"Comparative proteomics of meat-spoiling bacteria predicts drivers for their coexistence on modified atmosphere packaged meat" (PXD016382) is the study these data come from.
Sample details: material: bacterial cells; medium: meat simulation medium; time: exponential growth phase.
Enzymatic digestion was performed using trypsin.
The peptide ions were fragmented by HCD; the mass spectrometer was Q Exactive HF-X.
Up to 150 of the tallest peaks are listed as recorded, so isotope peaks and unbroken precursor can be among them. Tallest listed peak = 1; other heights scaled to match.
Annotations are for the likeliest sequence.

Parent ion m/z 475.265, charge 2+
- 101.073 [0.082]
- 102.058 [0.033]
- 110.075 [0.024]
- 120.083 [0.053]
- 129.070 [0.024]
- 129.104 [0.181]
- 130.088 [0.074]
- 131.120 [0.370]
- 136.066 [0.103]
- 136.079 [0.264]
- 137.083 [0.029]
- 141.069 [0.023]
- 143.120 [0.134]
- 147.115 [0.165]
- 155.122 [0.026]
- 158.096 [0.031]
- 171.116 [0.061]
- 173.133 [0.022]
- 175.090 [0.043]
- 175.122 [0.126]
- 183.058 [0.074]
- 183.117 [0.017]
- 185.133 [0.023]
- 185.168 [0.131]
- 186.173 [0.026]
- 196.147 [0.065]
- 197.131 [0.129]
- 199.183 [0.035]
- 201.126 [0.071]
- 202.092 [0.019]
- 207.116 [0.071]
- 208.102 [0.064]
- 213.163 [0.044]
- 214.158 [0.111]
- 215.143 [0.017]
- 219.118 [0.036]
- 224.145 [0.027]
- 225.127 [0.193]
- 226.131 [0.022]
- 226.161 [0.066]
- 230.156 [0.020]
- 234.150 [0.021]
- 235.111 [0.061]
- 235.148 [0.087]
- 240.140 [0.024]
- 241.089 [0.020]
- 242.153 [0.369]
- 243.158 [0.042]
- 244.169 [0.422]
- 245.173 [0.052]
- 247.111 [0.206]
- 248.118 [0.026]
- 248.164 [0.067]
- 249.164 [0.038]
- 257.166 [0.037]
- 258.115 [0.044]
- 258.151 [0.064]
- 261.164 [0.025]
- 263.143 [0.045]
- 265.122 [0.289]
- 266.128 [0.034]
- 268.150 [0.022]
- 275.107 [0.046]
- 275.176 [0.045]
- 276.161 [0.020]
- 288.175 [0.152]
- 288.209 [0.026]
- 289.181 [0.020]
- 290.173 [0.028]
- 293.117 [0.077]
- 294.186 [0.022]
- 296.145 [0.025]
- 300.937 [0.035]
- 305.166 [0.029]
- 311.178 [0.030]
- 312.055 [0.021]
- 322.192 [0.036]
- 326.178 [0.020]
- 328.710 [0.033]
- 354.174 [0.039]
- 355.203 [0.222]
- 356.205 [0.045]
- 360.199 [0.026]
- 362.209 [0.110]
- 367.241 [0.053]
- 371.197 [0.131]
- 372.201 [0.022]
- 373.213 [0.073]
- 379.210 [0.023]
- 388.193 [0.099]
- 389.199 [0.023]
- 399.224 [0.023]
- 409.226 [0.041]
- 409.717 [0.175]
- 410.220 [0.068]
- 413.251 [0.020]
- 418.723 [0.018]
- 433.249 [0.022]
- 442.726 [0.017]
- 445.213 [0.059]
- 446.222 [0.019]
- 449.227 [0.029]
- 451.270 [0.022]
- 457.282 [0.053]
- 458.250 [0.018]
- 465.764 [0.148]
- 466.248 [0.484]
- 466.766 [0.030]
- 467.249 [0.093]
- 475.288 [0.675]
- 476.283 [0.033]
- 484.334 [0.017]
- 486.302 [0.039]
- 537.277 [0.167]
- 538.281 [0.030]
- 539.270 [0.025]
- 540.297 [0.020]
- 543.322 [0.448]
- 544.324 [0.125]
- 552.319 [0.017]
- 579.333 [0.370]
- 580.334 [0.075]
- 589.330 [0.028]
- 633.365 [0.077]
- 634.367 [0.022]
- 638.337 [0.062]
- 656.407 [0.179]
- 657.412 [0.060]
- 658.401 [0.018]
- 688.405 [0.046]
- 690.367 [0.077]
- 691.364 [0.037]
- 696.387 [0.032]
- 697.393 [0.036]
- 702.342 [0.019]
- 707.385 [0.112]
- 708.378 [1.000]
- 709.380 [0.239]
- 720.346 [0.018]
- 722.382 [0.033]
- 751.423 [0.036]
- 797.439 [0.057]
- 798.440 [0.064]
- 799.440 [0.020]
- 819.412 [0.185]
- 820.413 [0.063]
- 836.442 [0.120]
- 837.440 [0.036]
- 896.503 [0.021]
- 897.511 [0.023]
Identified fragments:
m/z 175.122: y1 +R
m/z 322.192: y2 +F
m/z 409.226: y3 +S
m/z 466.248: y4 +G
m/z 579.333: y5 +I
m/z 290.173: y5++
m/z 708.378: y6 +E
m/z 836.442: y7 +Q
m/z 418.723: y7++
m/z 242.153: b2 +LQ
m/z 371.197: b3 +E
m/z 158.096: y1-NH3
m/z 305.166: y2-NH3
m/z 690.367: y6-H2O
m/z 819.412: y7-NH3
m/z 409.717: y7-H2O++
m/z 224.145: b2-H2O
m/z 225.127: b2-NH3
m/z 354.174: b3-NH3
m/z 214.158: a2
m/z 240.140: int. IGS-H2O
m/z 258.151: int. IGS
m/z 101.073: imm(Q)
m/z 120.083: imm(F)
m/z 226.131: b2-NH3 iso1
m/z 243.158: b2 iso1
m/z 372.201: b3 iso1
m/z 410.220: y7-H2O++ iso1
m/z 467.249: y4 iso1
m/z 580.334: y5 iso1
m/z 709.380: y6 iso1
m/z 820.413: y7-NH3 iso1
m/z 837.440: y7 iso1
Putative peptide: LQEIGSFR [confident]
Calculated mass: 948.5029 Da | Intensity explained: 35% | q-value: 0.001 | Measured neutral mass: 948.515 Da | Order taken from the database: none